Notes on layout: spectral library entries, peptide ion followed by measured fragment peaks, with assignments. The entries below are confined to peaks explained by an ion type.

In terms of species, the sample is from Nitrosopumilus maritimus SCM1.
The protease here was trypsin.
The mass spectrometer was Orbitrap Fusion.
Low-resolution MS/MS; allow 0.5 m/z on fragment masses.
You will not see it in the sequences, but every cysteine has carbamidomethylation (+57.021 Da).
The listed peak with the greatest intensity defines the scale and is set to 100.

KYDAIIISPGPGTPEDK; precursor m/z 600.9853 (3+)
147.09 35 y_1
244.17 27 y_2-H2O
262.18 22 y_2
372.22 77 y_7++
389.26 22 b_3-H2O
449.23 100 y_9++
488.28 38 y_4
591.35 51 b_5
629.31 26 y_6-NH3
704.47 68 b_6
743.39 75 y_7
744.46 26 y_7 isotope
800.39 44 y_8
801.39 27 y_8 isotope
817.52 44 b_7
886.54 27 b_8-H2O
897.48 95 y_9
898.52 28 y_9 isotope
904.66 25 b_8
984.46 19 y_10
ID confidence: secure